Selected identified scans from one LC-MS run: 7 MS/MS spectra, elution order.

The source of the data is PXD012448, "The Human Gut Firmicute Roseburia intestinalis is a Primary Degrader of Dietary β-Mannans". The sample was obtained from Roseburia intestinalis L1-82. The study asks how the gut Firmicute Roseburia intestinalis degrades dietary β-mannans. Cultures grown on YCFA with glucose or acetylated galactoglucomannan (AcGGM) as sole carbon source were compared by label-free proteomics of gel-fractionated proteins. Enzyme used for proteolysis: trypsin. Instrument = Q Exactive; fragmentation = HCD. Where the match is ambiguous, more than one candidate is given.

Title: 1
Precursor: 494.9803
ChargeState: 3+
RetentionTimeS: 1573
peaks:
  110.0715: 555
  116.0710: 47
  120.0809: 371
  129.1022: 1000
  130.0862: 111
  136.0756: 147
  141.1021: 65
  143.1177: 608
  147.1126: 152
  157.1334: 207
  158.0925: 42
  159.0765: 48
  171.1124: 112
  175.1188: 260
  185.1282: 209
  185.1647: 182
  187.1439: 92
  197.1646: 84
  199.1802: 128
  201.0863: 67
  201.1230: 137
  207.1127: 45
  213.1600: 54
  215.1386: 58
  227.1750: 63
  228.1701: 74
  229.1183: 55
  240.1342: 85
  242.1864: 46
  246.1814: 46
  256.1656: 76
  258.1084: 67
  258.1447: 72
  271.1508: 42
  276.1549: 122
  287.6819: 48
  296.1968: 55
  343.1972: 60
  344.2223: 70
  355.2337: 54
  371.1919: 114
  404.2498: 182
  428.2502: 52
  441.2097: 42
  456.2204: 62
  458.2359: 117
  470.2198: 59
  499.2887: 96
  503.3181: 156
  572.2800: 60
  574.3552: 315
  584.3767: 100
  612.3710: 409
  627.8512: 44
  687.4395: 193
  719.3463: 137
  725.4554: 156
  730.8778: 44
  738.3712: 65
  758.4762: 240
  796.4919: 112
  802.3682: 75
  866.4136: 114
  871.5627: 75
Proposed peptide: KIAEGIIALAVKEK (confident)
Assigned peaks:
y1: 147.1126
y2: 276.1549
y3: 404.2498
y4: 503.3181
y5: 574.3552
y5^2: 287.6819
y6: 687.4395
y6^2: 344.2223
y7: 758.4762
y8: 871.5627
b2: 242.1864
b5: 499.2887
b6: 612.3710
b7: 725.4554
b8: 796.4919
y1-H2O: 129.1022
y1-NH3: 130.0862
y2-H2O: 258.1447
b3-NH3: 296.1968
a6: 584.3767
int(ALA): 256.1656
int(AEG): 258.1084
int(GIIA): 355.2337
int(IAEG): 371.1919
int(AVKE): 428.2502

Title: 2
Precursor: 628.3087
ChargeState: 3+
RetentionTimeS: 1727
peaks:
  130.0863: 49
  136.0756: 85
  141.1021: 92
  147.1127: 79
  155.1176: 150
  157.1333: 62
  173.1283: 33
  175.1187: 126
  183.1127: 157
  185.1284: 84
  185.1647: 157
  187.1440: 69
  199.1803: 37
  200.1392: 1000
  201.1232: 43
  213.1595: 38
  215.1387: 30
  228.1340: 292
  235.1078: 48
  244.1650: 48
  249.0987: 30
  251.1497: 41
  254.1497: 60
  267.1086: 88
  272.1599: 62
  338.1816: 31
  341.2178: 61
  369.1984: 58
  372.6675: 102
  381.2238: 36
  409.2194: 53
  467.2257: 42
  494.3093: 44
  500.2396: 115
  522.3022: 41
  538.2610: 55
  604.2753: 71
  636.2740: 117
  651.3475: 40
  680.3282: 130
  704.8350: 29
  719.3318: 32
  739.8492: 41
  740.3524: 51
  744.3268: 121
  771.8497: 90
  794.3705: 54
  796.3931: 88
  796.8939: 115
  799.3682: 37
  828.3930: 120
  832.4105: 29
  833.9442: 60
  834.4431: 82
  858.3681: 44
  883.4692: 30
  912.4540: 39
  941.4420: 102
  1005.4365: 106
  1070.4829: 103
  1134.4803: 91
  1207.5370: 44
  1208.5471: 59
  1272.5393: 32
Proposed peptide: NIIASLHEFNPM[Oxidation]MGHR (fairly confident); alternatively NIIASLHEFNPMM[Oxidation]GHR (doubtful)
Same sequence; the site is what is uncertain.
Assigned peaks under the best match:
y1: 175.1187
y3: 369.1984
y4: 500.2396
y6: 744.3268
y6^2: 372.6675
y7: 858.3681
y8: 1005.4365
y9: 1134.4803
y10^2: 636.2740
y13^2: 771.8497
y14^2: 828.3930
b2: 228.1340
b3: 341.2178
y6-CH4SO: 680.3282
y7-CH4SO: 794.3705
y8-CH4SO: 941.4420
y9-CH4SO: 1070.4829
y10-CH4SO: 1207.5370
y10-CH4SO^2: 604.2753
y13-CH4SO^2: 739.8492
y14-CH4SO^2: 796.3931
a2: 200.1392
int(IA-CO): 157.1333
int(SL-CO): 173.1283
int(SL-H2O): 183.1127
int(IA): 185.1284
int(SL): 201.1232
int(HE-H2O): 249.0987
int(LH): 251.1497
int(IAS-H2O): 254.1497
int(HE): 267.1086
int(IAS): 272.1599
int(SLH): 338.1816
int(ASLH): 409.2194
int(SLHE): 467.2257
y13-CH4SO^2 M+1: 740.3524
y14-CH4SO^2 M+1: 796.8939
y10-CH4SO M+1: 1208.5471

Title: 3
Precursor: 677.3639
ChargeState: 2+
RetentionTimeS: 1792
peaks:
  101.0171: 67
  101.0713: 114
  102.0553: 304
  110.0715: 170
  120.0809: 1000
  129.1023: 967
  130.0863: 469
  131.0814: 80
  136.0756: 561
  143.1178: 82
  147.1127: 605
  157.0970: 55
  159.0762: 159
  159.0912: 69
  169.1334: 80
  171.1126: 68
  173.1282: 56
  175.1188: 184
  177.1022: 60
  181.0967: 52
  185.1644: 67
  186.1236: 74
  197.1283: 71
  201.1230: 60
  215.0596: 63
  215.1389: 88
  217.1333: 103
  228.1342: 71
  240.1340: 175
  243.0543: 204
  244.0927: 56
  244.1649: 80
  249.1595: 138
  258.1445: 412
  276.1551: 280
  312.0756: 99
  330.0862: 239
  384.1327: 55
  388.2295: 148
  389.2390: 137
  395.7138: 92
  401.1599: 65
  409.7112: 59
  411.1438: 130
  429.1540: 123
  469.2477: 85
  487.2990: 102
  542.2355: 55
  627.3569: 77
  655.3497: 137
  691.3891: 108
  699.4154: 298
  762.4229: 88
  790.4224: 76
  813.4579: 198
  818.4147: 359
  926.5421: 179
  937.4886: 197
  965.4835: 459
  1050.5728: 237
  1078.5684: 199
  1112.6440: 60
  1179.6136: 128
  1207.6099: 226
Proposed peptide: GGDRVGIYFLEK (fairly confident)
Assigned peaks:
y1: 147.1127
y2: 276.1551
y3: 389.2390
b7: 655.3497
b8: 818.4147
b8^2: 409.7112
b9: 965.4835
b10: 1078.5684
b11: 1207.6099
y1-H2O: 129.1023
y1-NH3: 130.0863
y2-H2O: 258.1445
a7: 627.3569
a8: 790.4224
a9: 937.4886
a10: 1050.5728
a11: 1179.6136
int(GI-CO): 143.1178
int(VG): 157.0970
int(GI): 171.1126
immonium E: 102.0553
immonium F: 120.0809
immonium Y: 136.0756

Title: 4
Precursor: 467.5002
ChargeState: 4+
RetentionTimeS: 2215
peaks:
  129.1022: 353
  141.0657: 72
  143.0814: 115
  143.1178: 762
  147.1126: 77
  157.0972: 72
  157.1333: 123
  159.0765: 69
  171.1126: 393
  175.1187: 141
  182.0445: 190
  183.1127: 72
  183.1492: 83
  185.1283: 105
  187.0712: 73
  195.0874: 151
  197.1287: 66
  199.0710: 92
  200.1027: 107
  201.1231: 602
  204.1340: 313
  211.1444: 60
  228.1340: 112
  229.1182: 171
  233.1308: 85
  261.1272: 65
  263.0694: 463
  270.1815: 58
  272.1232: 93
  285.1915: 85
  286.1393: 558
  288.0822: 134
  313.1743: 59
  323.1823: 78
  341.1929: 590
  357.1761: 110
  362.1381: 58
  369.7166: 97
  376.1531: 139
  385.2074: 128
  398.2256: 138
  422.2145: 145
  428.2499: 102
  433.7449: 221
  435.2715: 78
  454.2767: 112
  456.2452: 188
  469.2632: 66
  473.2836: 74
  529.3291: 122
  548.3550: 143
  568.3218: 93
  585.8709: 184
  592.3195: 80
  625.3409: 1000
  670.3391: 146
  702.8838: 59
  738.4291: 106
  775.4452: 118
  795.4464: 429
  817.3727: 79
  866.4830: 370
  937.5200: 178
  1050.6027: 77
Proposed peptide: VADLGVDM[Oxidation]LAAGIGNIHGK (confident)
Assigned peaks:
y1: 147.1126
y2: 204.1340
y3: 341.1929
y4: 454.2767
y5: 568.3218
y6: 625.3409
y6^2: 313.1743
y7: 738.4291
y7^2: 369.7166
y8: 795.4464
y8^2: 398.2256
y9: 866.4830
y9^2: 433.7449
y10: 937.5200
y10^2: 469.2632
y11: 1050.6027
b2: 171.1126
b3: 286.1393
b5: 456.2452
b7: 670.3391
b8: 817.3727
y1-H2O: 129.1022
y3-H2O: 323.1823
a2: 143.1178
a5: 428.2499
int(AA): 143.0814
int(GV): 157.0972
int(LA-CO): 157.1333
int(AD-CO): 159.0765
int(LA): 185.1283
int(AD): 187.0712
int(HG): 195.0874
int(AAG): 200.1027
int(DL-CO): 201.1231
int(NI): 228.1340
int(DL): 229.1182
int(M[Oxidation]L-CO): 233.1308
int(M[Oxidation]L): 261.1272
int(DM[Oxidation]): 263.0694
int(LGV): 270.1815
int(GVD): 272.1232
int(ADLG): 357.1761
int(VDM[Oxidation]): 362.1381
int(DM[Oxidation]L): 376.1531
int(DLGV): 385.2074
int(GNIH): 422.2145

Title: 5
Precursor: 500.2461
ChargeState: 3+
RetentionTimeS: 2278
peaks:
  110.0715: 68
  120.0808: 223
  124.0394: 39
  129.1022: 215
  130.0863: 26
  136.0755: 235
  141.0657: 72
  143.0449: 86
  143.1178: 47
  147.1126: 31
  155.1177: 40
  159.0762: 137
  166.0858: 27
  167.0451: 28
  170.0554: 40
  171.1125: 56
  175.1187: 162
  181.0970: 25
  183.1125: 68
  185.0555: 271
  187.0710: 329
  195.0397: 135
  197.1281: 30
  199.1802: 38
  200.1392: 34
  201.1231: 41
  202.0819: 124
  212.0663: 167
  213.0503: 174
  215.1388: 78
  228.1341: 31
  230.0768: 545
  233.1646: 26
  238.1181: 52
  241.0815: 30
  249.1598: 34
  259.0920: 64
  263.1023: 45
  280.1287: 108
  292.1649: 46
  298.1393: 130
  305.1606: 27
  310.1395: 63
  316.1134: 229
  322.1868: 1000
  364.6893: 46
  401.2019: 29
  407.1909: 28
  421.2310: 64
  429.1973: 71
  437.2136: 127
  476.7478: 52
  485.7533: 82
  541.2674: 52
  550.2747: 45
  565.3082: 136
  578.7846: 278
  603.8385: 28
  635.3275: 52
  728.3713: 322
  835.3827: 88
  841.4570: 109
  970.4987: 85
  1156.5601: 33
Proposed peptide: DNIGEEIYKDFR (confident)
Assigned peaks:
y1: 175.1187
y2: 322.1868
y3: 437.2136
y4: 565.3082
y5: 728.3713
y5^2: 364.6893
y6: 841.4570
y6^2: 421.2310
y7: 970.4987
y7^2: 485.7533
y8^2: 550.2747
y9: 1156.5601
y9^2: 578.7846
y10^2: 635.3275
b2: 230.0768
y2-NH3: 305.1606
y7-H2O^2: 476.7478
y8-H2O^2: 541.2674
b2-H2O: 212.0663
b2-NH3: 213.0503
a2: 202.0819
int(IG-CO): 143.1178
int(GE-CO): 159.0762
int(IG): 171.1125
int(GE): 187.0710
int(NI-CO): 200.1392
int(NI): 228.1341
int(EE-H2O): 241.0815
int(EE): 259.0920
int(DF): 263.1023
int(YK): 292.1649
int(GEE): 316.1134
int(YKD): 407.1909
int(IGEE): 429.1973
immonium F: 120.0808
immonium Y: 136.0755

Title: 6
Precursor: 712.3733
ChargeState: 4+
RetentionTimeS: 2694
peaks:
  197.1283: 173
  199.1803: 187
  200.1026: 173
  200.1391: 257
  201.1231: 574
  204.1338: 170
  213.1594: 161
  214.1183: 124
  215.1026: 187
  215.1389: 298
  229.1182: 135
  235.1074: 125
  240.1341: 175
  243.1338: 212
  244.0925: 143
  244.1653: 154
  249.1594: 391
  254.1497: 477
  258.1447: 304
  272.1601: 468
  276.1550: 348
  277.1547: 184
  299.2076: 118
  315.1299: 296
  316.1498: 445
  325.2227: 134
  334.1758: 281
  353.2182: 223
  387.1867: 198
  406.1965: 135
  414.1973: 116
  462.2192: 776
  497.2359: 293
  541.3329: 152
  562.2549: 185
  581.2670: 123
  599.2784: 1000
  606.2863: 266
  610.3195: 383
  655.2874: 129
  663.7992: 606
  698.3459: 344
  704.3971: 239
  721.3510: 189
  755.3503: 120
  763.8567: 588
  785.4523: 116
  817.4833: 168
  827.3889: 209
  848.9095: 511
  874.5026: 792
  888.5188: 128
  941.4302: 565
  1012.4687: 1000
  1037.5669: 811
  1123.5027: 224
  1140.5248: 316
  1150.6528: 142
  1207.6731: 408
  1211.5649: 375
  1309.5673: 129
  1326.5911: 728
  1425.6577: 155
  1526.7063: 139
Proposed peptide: AKVLEYLGYLGITVDAQANEVHGEEK (confident)
Assigned peaks:
y2: 276.1550
y4: 462.2192
y5: 599.2784
y6: 698.3459
y7: 827.3889
y7^2: 414.1973
y8: 941.4302
y9: 1012.4687
y10: 1140.5248
y11: 1211.5649
y11^2: 606.2863
y12: 1326.5911
y12^2: 663.7992
y13: 1425.6577
y14: 1526.7063
y14^2: 763.8567
y16^2: 848.9095
b2: 200.1391
b3: 299.2076
b5: 541.3329
b6: 704.3971
b7: 817.4833
b8: 874.5026
b9: 1037.5669
b10: 1150.6528
b11: 1207.6731
y2-H2O: 258.1447
y3-H2O: 387.1867
y5-H2O: 581.2670
y10-NH3: 1123.5027
y10-NH3^2: 562.2549
y12-NH3: 1309.5673
y12-NH3^2: 655.2874
y14-NH3^2: 755.3503
int(IT-H2O): 197.1283
int(AQ): 200.1026
int(TV): 201.1231
int(VL): 213.1594
int(VD): 215.1026
int(IT): 215.1389
int(EV): 229.1182
int(LE): 243.1338
int(NE): 244.0925
int(YL-CO): 249.1594
int(GIT-H2O): 254.1497
int(GIT): 272.1601
int(YL): 277.1547
int(DAQ): 315.1299
int(TVD): 316.1498
int(YLG): 334.1758
int(LEY): 406.1965
int(YLGY): 497.2359

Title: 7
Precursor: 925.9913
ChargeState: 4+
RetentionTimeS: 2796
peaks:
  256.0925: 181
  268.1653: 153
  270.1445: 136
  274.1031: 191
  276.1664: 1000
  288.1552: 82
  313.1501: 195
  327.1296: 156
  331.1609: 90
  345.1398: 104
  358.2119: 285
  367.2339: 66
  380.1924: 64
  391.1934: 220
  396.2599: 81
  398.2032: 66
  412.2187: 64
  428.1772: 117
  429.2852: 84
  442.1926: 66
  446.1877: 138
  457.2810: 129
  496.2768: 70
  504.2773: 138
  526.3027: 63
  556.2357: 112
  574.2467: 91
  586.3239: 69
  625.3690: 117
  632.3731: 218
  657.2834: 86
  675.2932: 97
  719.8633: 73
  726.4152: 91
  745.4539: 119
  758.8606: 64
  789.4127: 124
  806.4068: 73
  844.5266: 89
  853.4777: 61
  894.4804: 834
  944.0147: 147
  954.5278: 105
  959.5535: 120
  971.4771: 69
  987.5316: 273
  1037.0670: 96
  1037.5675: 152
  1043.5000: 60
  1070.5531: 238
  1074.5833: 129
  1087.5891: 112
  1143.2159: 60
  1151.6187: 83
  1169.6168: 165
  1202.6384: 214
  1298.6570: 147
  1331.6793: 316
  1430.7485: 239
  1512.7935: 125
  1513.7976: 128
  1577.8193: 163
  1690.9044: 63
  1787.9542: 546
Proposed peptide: GDTATGATKPAVVETGATVSVPLFVEQDDVIKIDTR (confident)
Assigned peaks:
y2: 276.1664
y3: 391.1934
y4: 504.2773
y5: 632.3731
y6: 745.4539
y7: 844.5266
y8: 959.5535
y9: 1074.5833
y10: 1202.6384
y11: 1331.6793
y12: 1430.7485
y13: 1577.8193
y13^2: 789.4127
y14: 1690.9044
y15: 1787.9542
y15^2: 894.4804
y16^2: 944.0147
y17^2: 987.5316
y18^2: 1037.0670
y19^2: 1087.5891
y21^2: 1151.6187
b3: 274.1031
b4: 345.1398
b5: 446.1877
b7: 574.2467
b8: 675.2932
b11: 971.4771
b12: 1070.5531
b13: 1169.6168
b14: 1298.6570
b3-H2O: 256.0925
b4-H2O: 327.1296
b5-H2O: 428.1772
b7-H2O: 556.2357
b8-H2O: 657.2834
b16-H2O^2: 719.8633
int(PAV): 268.1653
int(TVS-H2O): 270.1445
int(TVS): 288.1552
int(TATG): 331.1609
int(PLF): 358.2119
int(PAVV): 367.2339
int(KPAV): 396.2599
int(VPLF): 457.2810
int(PAVVE): 496.2768
int(PLFVE): 586.3239
y18^2 M+1: 1037.5675